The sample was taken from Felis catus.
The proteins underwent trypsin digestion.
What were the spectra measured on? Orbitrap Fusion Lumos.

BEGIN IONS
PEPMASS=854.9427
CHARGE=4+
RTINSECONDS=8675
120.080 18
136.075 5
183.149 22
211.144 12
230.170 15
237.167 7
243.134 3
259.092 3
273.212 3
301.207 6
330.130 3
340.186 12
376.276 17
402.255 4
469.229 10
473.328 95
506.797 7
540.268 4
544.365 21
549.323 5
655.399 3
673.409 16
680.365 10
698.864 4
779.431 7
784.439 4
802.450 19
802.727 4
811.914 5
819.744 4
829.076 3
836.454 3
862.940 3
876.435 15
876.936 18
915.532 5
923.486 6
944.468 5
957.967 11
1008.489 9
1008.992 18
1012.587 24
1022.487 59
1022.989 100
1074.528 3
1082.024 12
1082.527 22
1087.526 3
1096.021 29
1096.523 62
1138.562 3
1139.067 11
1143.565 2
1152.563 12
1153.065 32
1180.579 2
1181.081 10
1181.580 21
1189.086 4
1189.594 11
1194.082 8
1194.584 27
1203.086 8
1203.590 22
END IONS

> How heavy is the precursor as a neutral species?
3415.742 Da, obtained as 4 × (m/z − 1.00728).

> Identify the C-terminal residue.
It is lysine (K).

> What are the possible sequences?
(tmt)-ATFMVGSYGPRPEEYEFLTPIEEAPK(tmt) (almost certain, 99%)

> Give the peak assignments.
1022.989 is b16^2+ isotope | 473.328 is y2 | 1096.523 is b17^2+ isotope | 1022.487 is b16^2+ | 1153.065 is b18^2+ isotope | 1096.021 is b17^2+ | 1194.584 is b19-NH3^2+ | 1012.587 is y7 | 183.149 is int PI-CO | 1203.590 is b19^2+ isotope | 544.365 is y3 | 802.450 is y5 | 876.936 is b14^2+ isotope | 120.080 is F immonium | 376.276 is y1 | 673.409 is y4 | 230.170 is cleaved tag | 876.435 is b14^2+ | 211.144 is int PI | 1152.563 is b18^2+ | 340.186 is int PIE | 957.967 is b15^2+ | 469.229 is int PIEE | 680.365 is b4 | 1203.086 is b19^2+ | 1194.082 is b19-H2O^2+ | 506.797 is y7^2+ | 237.167 is y2^2+ | 779.431 is b5 | 301.207 is b1 | 923.486 is b7 | 136.075 is Y immonium | 549.323 is b3 | 811.914 is b13^2+ | 915.532 is y6 | 784.439 is y5-H2O | 402.255 is b2 | 540.268 is int PIEEA | 698.864 is b11^2+ | 836.454 is b6 | 330.130 is int EEA | 259.092 is int EE | 273.212 is a1 | 243.134 is int IE | 655.399 is y4-H2O | 1143.565 is b9

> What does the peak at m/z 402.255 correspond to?
The peak at m/z 402.255 belongs to b2, i.e. the first 2 residues (AT), charge 1+.